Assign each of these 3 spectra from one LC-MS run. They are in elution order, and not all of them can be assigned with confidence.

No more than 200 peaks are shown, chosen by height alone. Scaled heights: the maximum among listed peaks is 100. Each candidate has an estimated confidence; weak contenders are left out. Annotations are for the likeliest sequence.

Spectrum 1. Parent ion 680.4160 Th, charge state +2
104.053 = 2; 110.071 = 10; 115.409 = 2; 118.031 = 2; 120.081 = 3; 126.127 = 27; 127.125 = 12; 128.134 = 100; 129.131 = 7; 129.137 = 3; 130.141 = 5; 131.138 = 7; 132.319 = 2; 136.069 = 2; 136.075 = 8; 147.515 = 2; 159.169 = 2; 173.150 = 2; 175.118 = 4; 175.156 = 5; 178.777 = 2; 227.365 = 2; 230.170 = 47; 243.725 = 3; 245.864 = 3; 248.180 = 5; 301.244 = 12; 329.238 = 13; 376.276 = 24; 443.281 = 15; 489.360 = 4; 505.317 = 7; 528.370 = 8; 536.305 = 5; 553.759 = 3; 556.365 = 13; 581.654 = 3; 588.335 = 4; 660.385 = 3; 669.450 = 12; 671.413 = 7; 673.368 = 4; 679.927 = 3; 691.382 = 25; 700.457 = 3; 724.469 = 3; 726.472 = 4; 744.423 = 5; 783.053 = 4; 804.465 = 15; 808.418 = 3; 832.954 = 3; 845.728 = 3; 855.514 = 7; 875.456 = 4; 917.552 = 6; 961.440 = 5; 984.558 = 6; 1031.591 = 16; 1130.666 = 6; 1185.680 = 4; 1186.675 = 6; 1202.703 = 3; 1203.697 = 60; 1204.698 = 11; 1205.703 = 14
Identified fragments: 126.127: reporter, 127.125: reporter, 128.134: reporter, 129.131: reporter, 129.137: reporter, 130.141: reporter, 131.138: reporter, 230.170: cleaved tag, 301.244: a1, 329.238: b1, 376.276: y1, 443.281: b2, 505.317: y2, 528.370: a3, 556.365: b3, 669.450: b4, 671.413: precursor-H2O++, 673.368: y4-H2O, 691.382: y4, 726.472: b5, 804.465: y5, 855.514: b6, 917.552: y6, 984.558: b7, 1031.591: y7
Possible peptides:
- [TMT6plex]-VNLLGEEK[TMT6plex] (very high, 99%)
Share of listed intensity explained: 64%
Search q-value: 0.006

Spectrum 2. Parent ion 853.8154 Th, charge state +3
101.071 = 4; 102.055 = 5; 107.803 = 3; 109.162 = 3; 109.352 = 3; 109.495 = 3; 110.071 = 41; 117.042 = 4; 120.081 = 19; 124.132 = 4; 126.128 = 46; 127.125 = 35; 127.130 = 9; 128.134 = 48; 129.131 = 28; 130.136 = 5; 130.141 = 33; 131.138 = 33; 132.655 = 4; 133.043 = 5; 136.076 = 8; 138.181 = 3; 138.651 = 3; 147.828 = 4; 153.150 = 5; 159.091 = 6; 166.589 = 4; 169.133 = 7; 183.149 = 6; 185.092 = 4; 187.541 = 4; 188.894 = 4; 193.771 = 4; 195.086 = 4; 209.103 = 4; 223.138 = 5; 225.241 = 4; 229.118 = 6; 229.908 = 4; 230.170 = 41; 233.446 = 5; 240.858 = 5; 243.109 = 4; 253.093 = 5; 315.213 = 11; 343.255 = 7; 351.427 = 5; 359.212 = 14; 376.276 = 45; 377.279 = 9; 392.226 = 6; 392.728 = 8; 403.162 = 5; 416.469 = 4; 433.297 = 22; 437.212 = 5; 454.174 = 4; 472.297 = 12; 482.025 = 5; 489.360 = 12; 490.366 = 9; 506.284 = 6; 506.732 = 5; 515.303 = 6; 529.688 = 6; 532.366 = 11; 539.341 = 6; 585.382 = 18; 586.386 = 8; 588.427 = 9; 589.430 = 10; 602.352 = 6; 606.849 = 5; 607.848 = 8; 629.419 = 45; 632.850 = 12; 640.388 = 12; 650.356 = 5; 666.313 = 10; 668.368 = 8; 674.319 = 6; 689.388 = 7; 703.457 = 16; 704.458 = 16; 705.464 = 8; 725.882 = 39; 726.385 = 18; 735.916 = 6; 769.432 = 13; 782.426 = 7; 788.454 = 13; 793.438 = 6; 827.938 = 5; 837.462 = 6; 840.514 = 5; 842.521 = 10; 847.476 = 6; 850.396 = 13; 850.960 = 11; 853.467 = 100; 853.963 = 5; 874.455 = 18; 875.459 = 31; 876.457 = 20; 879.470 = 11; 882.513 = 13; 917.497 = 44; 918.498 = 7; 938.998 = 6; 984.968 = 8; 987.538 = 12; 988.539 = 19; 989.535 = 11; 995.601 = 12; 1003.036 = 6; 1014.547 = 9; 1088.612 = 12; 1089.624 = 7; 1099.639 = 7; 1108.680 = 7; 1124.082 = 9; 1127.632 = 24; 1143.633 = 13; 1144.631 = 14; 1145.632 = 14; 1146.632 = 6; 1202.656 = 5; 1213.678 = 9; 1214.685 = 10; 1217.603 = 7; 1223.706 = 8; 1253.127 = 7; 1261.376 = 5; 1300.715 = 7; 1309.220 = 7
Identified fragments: 101.071: immonium Q, 102.055: immonium E, 110.071: immonium H, 126.128: reporter, 127.125: reporter, 127.130: reporter, 128.134: reporter, 129.131: reporter, 130.136: reporter, 130.141: reporter, 131.138: reporter, 136.076: immonium Y, 230.170: cleaved tag, 376.276: y1, 377.279: y1 M+1, 437.212: internal IHAD, 539.341: y2, 602.352: b3, 632.850: b9++, 640.388: y3, 668.368: b10++, 689.388: b4, 725.882: b11++, 726.385: b11++ M+1, 769.432: y4, 782.426: b12++, 788.454: b5, 847.476: precursor-H2O+++, 882.513: y5, 917.497: b6, 918.498: b6 M+1, 995.601: y6, 1014.547: b7, 1099.639: a8, 1108.680: y7, 1127.632: b8, 1223.706: y8
Possible peptides:
- [TMT6plex]-QLMSVEPIHADILLETYK[TMT6plex] picked at isotope +1 (moderate, 80%)
- [TMT6plex]-LQMSVEPIHADILLETYK[TMT6plex] picked at isotope +1 (very low, 15%)
The peaks leave doubt about the order of one residue pair.

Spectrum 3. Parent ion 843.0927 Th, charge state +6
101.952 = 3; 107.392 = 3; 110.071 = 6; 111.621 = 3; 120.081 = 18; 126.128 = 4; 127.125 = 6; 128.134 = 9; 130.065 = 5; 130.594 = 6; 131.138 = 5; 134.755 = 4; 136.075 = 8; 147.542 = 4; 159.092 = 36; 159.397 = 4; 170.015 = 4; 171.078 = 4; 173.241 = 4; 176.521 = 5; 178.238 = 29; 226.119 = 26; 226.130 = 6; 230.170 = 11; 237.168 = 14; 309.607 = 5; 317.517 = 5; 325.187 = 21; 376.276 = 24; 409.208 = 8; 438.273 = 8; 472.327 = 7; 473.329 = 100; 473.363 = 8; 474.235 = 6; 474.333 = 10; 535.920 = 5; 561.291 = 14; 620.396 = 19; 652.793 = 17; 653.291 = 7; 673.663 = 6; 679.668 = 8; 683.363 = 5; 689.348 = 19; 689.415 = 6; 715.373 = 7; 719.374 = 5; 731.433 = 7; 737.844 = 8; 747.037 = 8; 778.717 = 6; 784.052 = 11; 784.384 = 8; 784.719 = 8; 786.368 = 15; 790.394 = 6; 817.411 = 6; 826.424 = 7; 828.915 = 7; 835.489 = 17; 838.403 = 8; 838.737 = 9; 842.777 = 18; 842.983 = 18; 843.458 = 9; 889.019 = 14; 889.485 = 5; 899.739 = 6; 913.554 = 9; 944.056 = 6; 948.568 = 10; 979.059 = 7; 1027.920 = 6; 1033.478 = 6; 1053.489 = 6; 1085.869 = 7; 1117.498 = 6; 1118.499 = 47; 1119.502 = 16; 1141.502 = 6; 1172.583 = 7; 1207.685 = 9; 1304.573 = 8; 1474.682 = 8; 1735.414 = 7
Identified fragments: 110.071: immonium H, 120.081: immonium F, 126.128: reporter, 127.125: reporter, 128.134: reporter, 131.138: reporter, 136.075: immonium Y, 159.092: immonium W, 226.119: internal PQ, 230.170: cleaved tag, 237.168: y2++, 325.187: internal VPQ, 376.276: y1, 438.273: internal PQVI, 473.329: y2, 474.333: y2 M+1, 561.291: b3, 620.396: y3, 689.348: b4, 719.374: internal PEEIIH, 731.433: y4-NH3, 817.411: b5, 835.489: y5, 948.568: y6, 1118.499: b8, 1119.502: b8 M+1, 1304.573: b9, 1474.682: b11
Possible peptides:
- [TMT6plex]-EAMQQADDWLGVPQVITPEEIIHPDVDEHSVMTYLSQFPK[TMT6plex] picked at isotope +2 (high, 85%)
Share of listed intensity explained: 52%
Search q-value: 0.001

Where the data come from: The sample was taken from Felis catus. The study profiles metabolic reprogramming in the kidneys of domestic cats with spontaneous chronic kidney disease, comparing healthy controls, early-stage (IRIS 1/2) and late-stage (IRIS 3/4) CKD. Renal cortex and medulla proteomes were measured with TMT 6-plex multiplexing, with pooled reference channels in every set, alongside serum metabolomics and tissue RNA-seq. Conditions of this sample: material: kidney medulla. The protease here was trypsin. Acquisition instrument: Orbitrap Fusion Lumos.